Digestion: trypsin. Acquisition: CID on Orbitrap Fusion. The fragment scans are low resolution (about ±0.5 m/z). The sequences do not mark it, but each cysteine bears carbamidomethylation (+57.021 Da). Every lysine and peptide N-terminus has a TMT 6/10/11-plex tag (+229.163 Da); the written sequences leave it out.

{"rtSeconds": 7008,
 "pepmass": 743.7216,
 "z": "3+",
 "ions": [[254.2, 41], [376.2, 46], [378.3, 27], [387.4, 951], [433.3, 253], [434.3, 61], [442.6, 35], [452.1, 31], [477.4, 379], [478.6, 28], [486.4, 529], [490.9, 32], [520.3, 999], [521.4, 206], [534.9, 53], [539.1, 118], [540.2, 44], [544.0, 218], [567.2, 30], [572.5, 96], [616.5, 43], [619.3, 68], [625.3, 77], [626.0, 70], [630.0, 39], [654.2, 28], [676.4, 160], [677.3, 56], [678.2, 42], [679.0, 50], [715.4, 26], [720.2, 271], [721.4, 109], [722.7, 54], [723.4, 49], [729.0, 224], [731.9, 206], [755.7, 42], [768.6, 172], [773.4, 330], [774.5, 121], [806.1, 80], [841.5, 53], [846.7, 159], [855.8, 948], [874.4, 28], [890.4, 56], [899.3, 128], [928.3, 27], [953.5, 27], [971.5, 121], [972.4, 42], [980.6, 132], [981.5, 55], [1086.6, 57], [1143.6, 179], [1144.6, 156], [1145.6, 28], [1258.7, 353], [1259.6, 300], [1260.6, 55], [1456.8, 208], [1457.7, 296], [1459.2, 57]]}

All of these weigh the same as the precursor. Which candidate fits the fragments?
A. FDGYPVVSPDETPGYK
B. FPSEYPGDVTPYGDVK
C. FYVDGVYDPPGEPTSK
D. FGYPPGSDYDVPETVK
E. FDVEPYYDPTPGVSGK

E, i.e. FDVEPYYDPTPGVSGK.

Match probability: 99%
Fragment ions:
520.3 → y3
387.4 → y6++
855.8 → b13++
486.4 → y8++
477.4 → y8-H2O++
1258.7 → b8
773.4 → y6
1259.6 → b8 isotope
720.2 → b10-H2O++ or b4
433.3 → y2
729.0 → b10++
544.0 → y9++
1456.8 → b10
521.4 → y3 isotope
1143.6 → b7
768.6 → b11-H2O++
676.4 → y5
846.7 → b13-H2O++
1144.6 → b7 isotope
980.6 → b6
899.3 → b14++
774.5 → y6 isotope
971.5 → y8
572.5 → b7++
806.1 → b12++
625.3 → y10++
619.3 → y4
434.3 → y2 isotope
1086.6 → y9
677.3 → y5 isotope
981.5 → b6 isotope
534.9 → y9-H2O++
376.2 → y1
616.5 → y10-H2O++
972.4 → y8 isotope
630.0 → b8++
874.4 → y7